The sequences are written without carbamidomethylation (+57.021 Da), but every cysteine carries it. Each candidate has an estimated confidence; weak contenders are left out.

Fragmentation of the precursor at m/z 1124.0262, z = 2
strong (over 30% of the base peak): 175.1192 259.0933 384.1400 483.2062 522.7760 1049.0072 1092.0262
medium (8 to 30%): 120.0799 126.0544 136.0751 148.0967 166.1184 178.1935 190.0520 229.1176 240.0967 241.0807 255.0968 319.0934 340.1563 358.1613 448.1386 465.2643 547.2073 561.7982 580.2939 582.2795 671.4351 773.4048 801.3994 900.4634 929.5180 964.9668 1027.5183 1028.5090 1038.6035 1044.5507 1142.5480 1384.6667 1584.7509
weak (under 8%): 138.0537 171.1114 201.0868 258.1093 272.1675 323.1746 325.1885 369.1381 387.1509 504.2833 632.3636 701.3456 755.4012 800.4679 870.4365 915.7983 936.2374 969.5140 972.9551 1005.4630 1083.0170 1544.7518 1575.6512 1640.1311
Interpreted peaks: {"175.1192": "y1 +R", "671.4351": "y5", "800.4679": "y6 +E", "929.5180": "y7 +E", "1044.5507": "y8 +D", "580.2939": "y9++ +D", "701.3456": "y11++ +EL", "801.3994": "y13++ +AE", "900.4634": "y15++ +VV", "964.9668": "y16++ +E", "190.0520": "b1 +(+42.01)-M(+15.99)", "319.0934": "b2 +E", "448.1386": "b3 +E", "547.2073": "b4 +V", "1027.5183": "y8-NH3", "1142.5480": "y9-NH3", "1384.6667": "y11-NH3", "1584.7509": "y13-NH3", "255.0968": "b2-CH4SO", "384.1400": "b3-CH4SO", "483.2062": "b4-CH4SO", "582.2795": "b5-CH4SO", "1092.0262": "parent-CH4SO++", "358.1613": "EEV internal", "369.1381": "EEQ-H2O internal", "387.1509": "EEQ internal"}
Possible sequences:
  (+42.01)-M(+15.99)EEVVAEELDDEEQLVRR - confident, 99%
Mods: acetylation on the N-terminus and oxidation on M1; Molecular formula: C92H151N25O38S; Intensity explained: 53%; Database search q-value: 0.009; Species: Mus musculus

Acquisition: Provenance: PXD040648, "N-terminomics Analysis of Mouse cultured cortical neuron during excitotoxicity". Organism: Mus musculus. Sample details: strain: C57BL/6; material: primary cortical neurons (embryonic, 7 days in vitro); medium: neurobasal medium with B27; extract: N-terminal peptide enrichment (TAILS); fraction: fraction 1. Digested with trypsin. Tandem mass spectra were obtained on LTQ Orbitrap by means of HCD fragmentation.